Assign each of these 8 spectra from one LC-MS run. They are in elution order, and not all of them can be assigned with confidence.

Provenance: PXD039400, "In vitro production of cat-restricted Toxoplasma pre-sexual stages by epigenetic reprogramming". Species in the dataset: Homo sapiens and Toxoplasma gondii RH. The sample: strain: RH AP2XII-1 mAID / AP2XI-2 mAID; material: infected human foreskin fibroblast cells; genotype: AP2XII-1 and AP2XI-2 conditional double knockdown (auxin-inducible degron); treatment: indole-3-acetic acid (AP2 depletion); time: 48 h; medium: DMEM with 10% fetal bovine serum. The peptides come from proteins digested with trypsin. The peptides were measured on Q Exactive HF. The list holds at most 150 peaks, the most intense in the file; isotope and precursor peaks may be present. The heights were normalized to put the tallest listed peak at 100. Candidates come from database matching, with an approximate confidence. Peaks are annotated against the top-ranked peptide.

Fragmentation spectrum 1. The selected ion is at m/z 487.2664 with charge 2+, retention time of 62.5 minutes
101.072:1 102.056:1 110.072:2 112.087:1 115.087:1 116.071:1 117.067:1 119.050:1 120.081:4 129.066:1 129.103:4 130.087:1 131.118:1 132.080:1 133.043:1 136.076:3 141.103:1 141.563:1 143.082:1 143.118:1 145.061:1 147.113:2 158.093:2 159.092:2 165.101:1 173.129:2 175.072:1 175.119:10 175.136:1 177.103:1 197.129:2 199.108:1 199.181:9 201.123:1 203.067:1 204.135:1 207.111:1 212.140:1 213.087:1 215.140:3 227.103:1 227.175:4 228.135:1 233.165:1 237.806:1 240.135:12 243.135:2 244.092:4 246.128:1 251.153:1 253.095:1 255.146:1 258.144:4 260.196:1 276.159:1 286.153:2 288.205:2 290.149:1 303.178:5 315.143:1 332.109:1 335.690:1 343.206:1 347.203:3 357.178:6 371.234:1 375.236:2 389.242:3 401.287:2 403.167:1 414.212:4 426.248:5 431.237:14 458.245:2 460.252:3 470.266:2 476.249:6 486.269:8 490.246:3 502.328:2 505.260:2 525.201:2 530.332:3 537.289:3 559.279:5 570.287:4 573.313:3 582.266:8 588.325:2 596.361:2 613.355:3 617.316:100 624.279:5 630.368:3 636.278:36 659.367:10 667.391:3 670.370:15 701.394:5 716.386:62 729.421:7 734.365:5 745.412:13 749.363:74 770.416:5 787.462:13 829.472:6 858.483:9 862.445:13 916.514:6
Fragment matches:
m/z 175.119: y(1)
m/z 303.178: y(3)
m/z 431.237: y(4)
m/z 617.316: y(5)
m/z 716.386: y(6)
m/z 829.472: y(7)
m/z 145.061: b(2)
m/z 258.144: b(3)
m/z 158.093: y(1)-NH3
m/z 286.153: y(3)-NH3
m/z 414.212: y(4)-NH3
m/z 240.135: b(3)-H2O
m/z 117.067: a(2)
m/z 486.269: internal-SLVW
m/z 101.072: imm Q
m/z 112.087: imm R-NH3
m/z 159.092: imm W
Interpretation: GSLVWQGAR
Estimated confidence: firm, 99%
Chemical formula: C43H68N14O12; Error: +4.2 ppm; Bonds covered: 6 of 8; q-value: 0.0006; From protein: Actin like protein ALP1 (BN1205_070570, B6KS69); Order not shown by the fragments: G1-S2, G7-A8

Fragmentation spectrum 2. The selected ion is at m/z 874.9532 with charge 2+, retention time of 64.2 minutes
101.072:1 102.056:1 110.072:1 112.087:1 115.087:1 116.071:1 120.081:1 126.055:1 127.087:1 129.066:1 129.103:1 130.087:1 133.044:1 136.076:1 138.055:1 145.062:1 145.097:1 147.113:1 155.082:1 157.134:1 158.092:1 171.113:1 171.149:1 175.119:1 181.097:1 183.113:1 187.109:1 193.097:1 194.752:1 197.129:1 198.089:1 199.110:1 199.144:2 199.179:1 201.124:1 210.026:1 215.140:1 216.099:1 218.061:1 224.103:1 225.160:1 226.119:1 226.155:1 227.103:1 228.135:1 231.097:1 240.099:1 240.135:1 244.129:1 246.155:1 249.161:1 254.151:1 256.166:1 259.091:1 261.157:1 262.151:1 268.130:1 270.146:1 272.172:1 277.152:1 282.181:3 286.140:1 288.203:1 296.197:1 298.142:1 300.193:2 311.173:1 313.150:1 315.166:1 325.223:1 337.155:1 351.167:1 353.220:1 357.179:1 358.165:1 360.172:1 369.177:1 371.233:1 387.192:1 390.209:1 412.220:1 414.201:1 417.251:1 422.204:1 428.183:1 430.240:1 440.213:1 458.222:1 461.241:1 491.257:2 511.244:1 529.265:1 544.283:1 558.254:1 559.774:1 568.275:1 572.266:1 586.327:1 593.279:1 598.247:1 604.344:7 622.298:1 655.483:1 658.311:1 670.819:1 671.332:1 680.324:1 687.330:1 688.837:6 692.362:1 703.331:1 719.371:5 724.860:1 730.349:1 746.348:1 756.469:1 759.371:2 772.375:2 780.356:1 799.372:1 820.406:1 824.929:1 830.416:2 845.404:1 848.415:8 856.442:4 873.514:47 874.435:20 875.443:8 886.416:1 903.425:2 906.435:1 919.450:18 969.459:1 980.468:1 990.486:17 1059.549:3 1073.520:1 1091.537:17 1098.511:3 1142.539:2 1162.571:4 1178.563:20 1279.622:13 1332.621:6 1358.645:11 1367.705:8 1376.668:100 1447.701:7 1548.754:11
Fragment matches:
m/z 147.113: y(1)
m/z 261.157: y(2)
m/z 417.251: y(4)
m/z 1376.668: y(12)
m/z 688.837: y(12)++
m/z 430.240: b(4)
m/z 544.283: b(5)
m/z 1059.549: b(9)
m/z 1332.621: b(11)
m/z 129.103: y(1)-H2O
m/z 130.087: y(1)-NH3
m/z 244.129: y(2)-NH3
m/z 1358.645: y(12)-H2O
m/z 680.324: y(12)-NH3++
m/z 658.311: b(11)-NH3++
m/z 171.113: internal-LG
m/z 357.179: internal-NEI
m/z 414.201: internal-LGNE
m/z 102.056: imm E
m/z 133.044: imm C(cam)
Interpretation: KMLGNEIC(+57.02)LC(+57.02)IVGNK
Estimated confidence: speculative, 15%
Not ruled out: HRADRPPPPFSRC(+57.02)R (speculative, 15%)
More than one sequence is compatible with the scan.

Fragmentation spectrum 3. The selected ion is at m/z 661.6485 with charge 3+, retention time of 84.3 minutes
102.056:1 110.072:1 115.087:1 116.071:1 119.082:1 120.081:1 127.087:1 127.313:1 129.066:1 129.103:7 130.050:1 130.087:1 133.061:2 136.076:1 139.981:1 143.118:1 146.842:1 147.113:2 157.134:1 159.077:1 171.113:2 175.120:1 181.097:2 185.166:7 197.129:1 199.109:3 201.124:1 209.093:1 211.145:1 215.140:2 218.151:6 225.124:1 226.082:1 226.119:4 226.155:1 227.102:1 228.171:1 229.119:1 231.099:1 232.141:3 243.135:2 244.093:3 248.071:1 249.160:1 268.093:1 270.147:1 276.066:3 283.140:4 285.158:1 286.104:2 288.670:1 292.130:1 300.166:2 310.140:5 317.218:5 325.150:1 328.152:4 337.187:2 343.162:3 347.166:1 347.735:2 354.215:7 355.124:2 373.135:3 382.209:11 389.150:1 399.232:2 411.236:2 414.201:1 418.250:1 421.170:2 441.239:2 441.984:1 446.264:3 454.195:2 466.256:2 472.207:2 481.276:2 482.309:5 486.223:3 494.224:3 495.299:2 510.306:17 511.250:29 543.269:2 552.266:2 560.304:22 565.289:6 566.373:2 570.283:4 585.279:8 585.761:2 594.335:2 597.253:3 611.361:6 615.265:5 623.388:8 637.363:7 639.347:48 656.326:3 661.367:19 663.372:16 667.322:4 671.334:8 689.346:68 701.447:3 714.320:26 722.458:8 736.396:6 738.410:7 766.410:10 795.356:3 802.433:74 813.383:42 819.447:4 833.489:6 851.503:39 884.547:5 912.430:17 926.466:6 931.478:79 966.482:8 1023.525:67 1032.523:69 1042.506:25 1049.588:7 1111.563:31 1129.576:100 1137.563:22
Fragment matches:
m/z 175.120: y(1)
m/z 232.141: y(2)
m/z 347.166: y(3)
m/z 585.279: y(5)
m/z 714.320: y(6)
m/z 813.383: y(7)
m/z 926.466: y(8)
m/z 1023.525: y(9)
m/z 1137.563: y(10)
m/z 276.066: b(2)
m/z 248.071: a(2)
m/z 102.056: imm E
m/z 110.072: imm H
Interpretation: DC(+57.02)TQIEVNPLVETHDGR
Estimated confidence: firm, 99%
Chemical formula: C81H131N25O31S; Error: +3.7 ppm; Bonds covered: 10 of 16; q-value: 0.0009; From protein: Succinate--CoA ligase [ADP-forming] subunit beta, mitochondrial (BN1205_093800, A0A0F7V455); Order not shown by the fragments: D1-C2, T3-V7, T13-H14
Probable second peptide in the scan: IVKPQGVEPTEIENEVAK/3 at m/z 660.70, with y(1) 147.113, y(2) 218.151, y(3) 317.218, y(4) 446.264, y(5) 560.304, b(6) 623.388, y(6) 689.346, b(7) 722.458, y(7) 802.433, b(8) 851.503, y(8) 931.478, y(9) 1032.523, y(10) 1129.576

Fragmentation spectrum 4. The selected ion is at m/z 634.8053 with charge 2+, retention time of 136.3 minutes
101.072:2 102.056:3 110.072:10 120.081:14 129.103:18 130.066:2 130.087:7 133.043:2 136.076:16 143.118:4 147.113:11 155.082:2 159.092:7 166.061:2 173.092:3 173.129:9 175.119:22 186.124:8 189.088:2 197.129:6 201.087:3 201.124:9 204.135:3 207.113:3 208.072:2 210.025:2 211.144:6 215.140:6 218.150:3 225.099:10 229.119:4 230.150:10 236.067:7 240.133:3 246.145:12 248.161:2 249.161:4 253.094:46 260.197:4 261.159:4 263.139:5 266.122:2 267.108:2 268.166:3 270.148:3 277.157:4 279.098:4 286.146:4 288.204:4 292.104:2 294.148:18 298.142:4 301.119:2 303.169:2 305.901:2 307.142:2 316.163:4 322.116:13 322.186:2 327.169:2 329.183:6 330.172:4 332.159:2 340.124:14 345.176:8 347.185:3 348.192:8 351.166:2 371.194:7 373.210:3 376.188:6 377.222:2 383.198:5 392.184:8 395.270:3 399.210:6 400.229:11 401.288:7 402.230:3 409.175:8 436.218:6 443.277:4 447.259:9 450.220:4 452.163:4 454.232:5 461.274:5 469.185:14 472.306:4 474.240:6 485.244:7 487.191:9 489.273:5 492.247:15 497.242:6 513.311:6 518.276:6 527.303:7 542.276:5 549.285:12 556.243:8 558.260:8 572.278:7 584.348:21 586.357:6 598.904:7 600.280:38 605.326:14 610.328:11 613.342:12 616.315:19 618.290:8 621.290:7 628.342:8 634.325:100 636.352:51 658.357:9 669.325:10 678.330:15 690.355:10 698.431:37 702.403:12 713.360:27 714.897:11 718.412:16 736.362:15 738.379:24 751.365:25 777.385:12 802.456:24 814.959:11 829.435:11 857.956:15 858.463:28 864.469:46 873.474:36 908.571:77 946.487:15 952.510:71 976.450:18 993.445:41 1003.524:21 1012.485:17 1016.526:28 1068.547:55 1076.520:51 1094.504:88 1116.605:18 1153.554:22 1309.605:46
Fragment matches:
m/z 147.113: y(1)
m/z 294.148: y(2)
m/z 409.175: y(3)
m/z 556.243: y(4)
m/z 669.325: y(5)
m/z 1016.526: y(8)
m/z 1153.554: y(9)
m/z 253.094: b(2)
m/z 340.124: b(3)
m/z 487.191: b(4)
m/z 600.280: b(5)
m/z 713.360: b(6)
m/z 129.103: y(1)-H2O
m/z 130.087: y(1)-NH3
m/z 230.150: y(2)-CH4SO
m/z 345.176: y(3)-CH4SO
m/z 492.247: y(4)-CH4SO
m/z 605.326: y(5)-CH4SO
m/z 718.412: y(6)-CH4SO
m/z 383.198: y(6)-NH3++
m/z 952.510: y(8)-CH4SO
m/z 322.116: b(3)-H2O
m/z 469.185: b(4)-H2O
m/z 225.099: a(2)
m/z 572.278: a(5)
m/z 110.072: imm H
m/z 120.081: imm F
Interpretation: DHSFLLFDM(+15.99)K
Estimated confidence: firm, 99%
Chemical formula: C58H85N13O17S; Error: +4.2 ppm; Bonds covered: 9 of 9; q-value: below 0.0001; Order not shown by the fragments: none

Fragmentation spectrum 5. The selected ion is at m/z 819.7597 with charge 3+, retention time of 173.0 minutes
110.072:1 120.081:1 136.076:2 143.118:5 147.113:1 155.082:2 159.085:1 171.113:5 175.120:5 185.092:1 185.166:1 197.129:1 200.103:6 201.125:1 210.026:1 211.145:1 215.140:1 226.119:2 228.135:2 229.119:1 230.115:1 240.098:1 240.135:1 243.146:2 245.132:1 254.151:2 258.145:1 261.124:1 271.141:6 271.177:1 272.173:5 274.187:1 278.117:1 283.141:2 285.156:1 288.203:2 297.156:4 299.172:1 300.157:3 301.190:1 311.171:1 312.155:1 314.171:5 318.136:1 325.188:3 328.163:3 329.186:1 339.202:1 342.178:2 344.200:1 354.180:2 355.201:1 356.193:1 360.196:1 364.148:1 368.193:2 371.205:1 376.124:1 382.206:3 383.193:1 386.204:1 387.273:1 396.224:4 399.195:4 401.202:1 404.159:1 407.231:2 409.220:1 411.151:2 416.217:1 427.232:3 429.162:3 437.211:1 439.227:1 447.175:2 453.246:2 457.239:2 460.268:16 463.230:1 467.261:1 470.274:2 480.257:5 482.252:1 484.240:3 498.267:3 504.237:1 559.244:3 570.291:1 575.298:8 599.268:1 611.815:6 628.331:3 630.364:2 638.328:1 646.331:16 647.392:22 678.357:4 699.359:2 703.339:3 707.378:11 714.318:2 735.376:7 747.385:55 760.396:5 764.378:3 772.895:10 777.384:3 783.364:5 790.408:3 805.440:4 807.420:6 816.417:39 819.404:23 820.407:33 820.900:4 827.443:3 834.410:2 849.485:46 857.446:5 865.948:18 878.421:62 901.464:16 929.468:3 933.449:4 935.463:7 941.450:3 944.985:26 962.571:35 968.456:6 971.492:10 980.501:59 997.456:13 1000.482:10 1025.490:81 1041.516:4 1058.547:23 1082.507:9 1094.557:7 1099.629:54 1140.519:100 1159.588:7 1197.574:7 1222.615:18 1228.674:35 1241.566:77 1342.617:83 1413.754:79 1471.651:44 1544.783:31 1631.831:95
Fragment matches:
m/z 175.120: y(1)
m/z 288.203: y(2)
m/z 387.273: y(3)
m/z 647.392: y(5)
m/z 849.485: y(7)
m/z 962.571: y(8)
m/z 1099.629: y(9)
m/z 1228.674: y(10)
m/z 1413.754: y(12)
m/z 707.378: y(12)++
m/z 1544.783: y(13)
m/z 772.895: y(13)++
m/z 1631.831: y(14)
m/z 816.417: y(14)++
m/z 865.948: y(15)++
m/z 901.464: y(16)++
m/z 944.985: y(17)++
m/z 980.501: y(18)++
m/z 1058.547: y(20)++
m/z 200.103: b(3)
m/z 271.141: b(4)
m/z 342.178: b(5)
m/z 399.195: b(6)
m/z 498.267: b(7)
m/z 271.177: y(2)-NH3
m/z 630.364: y(5)-NH3
m/z 764.378: y(13)-NH3++
m/z 807.420: y(14)-H2O++
m/z 857.446: y(15)-NH3++
m/z 971.492: y(18)-H2O++
m/z 480.257: b(7)-H2O
m/z 638.328: b(9)-H2O
m/z 243.146: a(4)
m/z 371.205: a(6)
m/z 470.274: a(7)
m/z 143.118: internal-VA-CO
m/z 171.113: internal-VA
m/z 197.129: internal-LT-H2O
m/z 215.140: internal-LT
m/z 228.135: internal-AGV
m/z 230.115: internal-ASA
m/z 240.135: internal-VAS-H2O
m/z 258.145: internal-VAS
m/z 261.124: internal-PY
m/z 285.156: internal-AAAA
m/z 299.172: internal-AAGV
m/z 300.157: internal-TTP
m/z 404.159: internal-SMGQ
m/z 453.246: internal-HLTT
m/z 110.072: imm H
m/z 136.076: imm Y
Interpretation: GAAAAGVASAVSMGQEHLTTPYVLR
Estimated confidence: firm, 99%
Chemical formula: C106H173N31O34S; Error: +3.7 ppm; Bonds covered: 19 of 24; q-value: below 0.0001; From protein: Putative RER1 protein (BN1205_084610, B9PTC2); Order not shown by the fragments: G1-A3, G14-Q15, P21-Y22

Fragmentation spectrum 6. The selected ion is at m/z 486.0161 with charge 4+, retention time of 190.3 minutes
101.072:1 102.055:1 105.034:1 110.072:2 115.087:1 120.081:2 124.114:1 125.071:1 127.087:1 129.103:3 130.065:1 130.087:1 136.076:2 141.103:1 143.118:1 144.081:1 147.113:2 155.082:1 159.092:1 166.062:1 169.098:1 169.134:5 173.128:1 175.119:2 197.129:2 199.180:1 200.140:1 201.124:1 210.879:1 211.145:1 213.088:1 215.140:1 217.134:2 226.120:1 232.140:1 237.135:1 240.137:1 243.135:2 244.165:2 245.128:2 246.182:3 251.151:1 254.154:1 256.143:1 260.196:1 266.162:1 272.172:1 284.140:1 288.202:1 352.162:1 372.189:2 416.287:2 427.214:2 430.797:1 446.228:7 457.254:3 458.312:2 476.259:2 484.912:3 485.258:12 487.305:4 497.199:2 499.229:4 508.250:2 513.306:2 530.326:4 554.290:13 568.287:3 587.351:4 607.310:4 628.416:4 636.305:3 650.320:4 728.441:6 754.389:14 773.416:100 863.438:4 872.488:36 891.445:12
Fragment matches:
m/z 147.113: y(1)
m/z 246.182: y(2)
m/z 173.128: y(3)++
m/z 416.287: y(4)
m/z 530.326: y(5)
m/z 508.250: b(5)
m/z 754.389: b(7)
m/z 891.445: b(8)
m/z 446.228: b(8)++
m/z 568.287: b(10)++
m/z 130.087: y(1)-NH3
m/z 513.306: y(5)-NH3
m/z 129.103: a(2)
m/z 352.162: internal-VHD
m/z 499.229: internal-HDVF
m/z 110.072: imm H
m/z 120.081: imm F
m/z 136.076: imm Y
Interpretation: GVVHDVFHPFYLNAVVK
Estimated confidence: firm, 99%
Chemical formula: C94H137N23O22; Error: +2.3 ppm; Bonds covered: 9 of 16; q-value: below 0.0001; From protein: Dihydropteroate synthase (BN1205_074700, B6KBG5); Order not shown by the fragments: G1-D5, V6-F7, P9-F10, Y11-L12

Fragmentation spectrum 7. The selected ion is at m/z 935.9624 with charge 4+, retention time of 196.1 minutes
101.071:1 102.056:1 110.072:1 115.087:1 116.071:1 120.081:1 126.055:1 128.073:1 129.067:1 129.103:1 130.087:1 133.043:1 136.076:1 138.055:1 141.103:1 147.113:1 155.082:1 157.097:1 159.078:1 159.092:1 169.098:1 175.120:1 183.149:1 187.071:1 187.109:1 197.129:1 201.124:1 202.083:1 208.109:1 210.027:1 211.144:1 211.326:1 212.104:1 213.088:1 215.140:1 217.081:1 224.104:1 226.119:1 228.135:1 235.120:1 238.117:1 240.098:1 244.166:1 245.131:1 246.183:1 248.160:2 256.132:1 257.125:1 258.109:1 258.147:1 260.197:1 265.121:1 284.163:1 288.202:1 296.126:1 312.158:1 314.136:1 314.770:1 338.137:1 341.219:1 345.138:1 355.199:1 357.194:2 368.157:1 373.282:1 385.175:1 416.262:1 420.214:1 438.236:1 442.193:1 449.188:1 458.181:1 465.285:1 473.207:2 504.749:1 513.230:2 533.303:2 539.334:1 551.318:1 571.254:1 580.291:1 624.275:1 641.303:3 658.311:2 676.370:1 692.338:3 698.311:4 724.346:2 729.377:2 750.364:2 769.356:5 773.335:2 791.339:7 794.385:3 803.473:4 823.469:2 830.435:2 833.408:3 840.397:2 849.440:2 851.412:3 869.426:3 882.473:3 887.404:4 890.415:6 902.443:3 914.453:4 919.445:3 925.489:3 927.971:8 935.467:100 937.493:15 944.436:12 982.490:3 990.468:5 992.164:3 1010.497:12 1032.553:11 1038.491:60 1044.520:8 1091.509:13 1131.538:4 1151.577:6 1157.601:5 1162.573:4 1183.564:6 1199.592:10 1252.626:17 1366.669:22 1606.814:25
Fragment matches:
m/z 147.113: y(1)
m/z 248.160: y(2)
m/z 420.214: y(4)
m/z 533.303: y(5)
m/z 794.385: y(7)
m/z 1038.491: y(9)
m/z 1151.577: y(10)
m/z 1252.626: y(11)
m/z 1606.814: y(15)
m/z 1162.573: y(32)+++
m/z 169.098: b(2)
m/z 256.132: b(3)
m/z 385.175: b(4)
m/z 513.230: b(5)
m/z 641.303: b(6)
m/z 769.356: b(7)
m/z 840.397: b(16)++
m/z 129.103: y(1)-H2O
m/z 130.087: y(1)-NH3
m/z 116.071: y(2)-NH3++
m/z 258.147: y(5)-H2O++
m/z 238.117: b(3)-H2O
m/z 624.275: b(6)-NH3
m/z 141.103: a(2)
m/z 228.135: a(3)
m/z 226.119: internal-PAG
m/z 296.126: internal-PSE-H2O
m/z 314.136: internal-PSE
m/z 345.138: internal-SEQ
m/z 355.199: internal-PGSL
m/z 357.194: internal-PMK
m/z 442.193: internal-PSEQ
m/z 698.311: internal-PSEQQQ
m/z 101.071: imm Q
m/z 102.056: imm E
m/z 120.081: imm F
m/z 133.043: imm C(cam)
Interpretation: APSEQQQPSESERPAGVPMKPGSLTLPFTC(+57.02)LGDTK
Estimated confidence: good, 90%
Chemical formula: C160H258N44O55S2; Error: +0.5 ppm; Bonds covered: 16 of 34; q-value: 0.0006; From protein: Putative transmembrane protein (TGRH88_000140, A0A7J6KEI3); Order not shown by the fragments: A1-P2, P8-G16, V17-K20, P21-L24, P27-F28, T29-C30, G32-D33

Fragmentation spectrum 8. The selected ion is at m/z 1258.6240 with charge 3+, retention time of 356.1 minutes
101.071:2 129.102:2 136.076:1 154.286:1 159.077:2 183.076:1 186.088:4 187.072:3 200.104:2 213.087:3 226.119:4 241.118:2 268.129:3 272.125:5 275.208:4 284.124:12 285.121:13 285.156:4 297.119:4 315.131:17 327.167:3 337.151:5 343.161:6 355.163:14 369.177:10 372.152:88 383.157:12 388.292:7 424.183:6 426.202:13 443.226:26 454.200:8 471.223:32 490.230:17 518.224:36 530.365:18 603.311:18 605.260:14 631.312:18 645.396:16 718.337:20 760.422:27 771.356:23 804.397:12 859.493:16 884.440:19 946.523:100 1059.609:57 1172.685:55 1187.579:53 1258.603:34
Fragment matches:
m/z 275.208: y(2)
m/z 388.292: y(3)
m/z 530.365: y(5)
m/z 645.396: y(6)
m/z 760.422: y(7)
m/z 859.493: y(8)
m/z 946.523: y(9)
m/z 1059.609: y(10)
m/z 1172.685: y(11)
m/z 187.072: b(2)
m/z 315.131: b(3)
m/z 372.152: b(4)
m/z 471.223: b(5)
m/z 129.102: y(1)-H2O
m/z 297.119: b(3)-H2O
m/z 454.200: b(5)-NH3
m/z 159.077: a(2)
m/z 443.226: a(5)
m/z 186.088: internal-QG
m/z 200.104: internal-AQ
m/z 213.087: internal-PD
m/z 226.119: internal-PQ
m/z 284.124: internal-PDA
m/z 285.156: internal-QGV
m/z 355.163: internal-PDAA
m/z 369.177: internal-GVPD
m/z 518.224: internal-PDAAY
m/z 631.312: internal-PDAAYI
m/z 101.071: imm Q
m/z 136.076: imm Y
Interpretation: DAQGVPDAAYISPQSEEILEEAC(+57.02)QLLSVDDAALKK
Estimated confidence: good, 90%
Chemical formula: C162H261N41O60S; Error: +3.9 ppm; Bonds covered: 13 of 34; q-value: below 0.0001; From protein: Myosin-B/C (O00936); Order not shown by the fragments: D1-A2, P6-Q24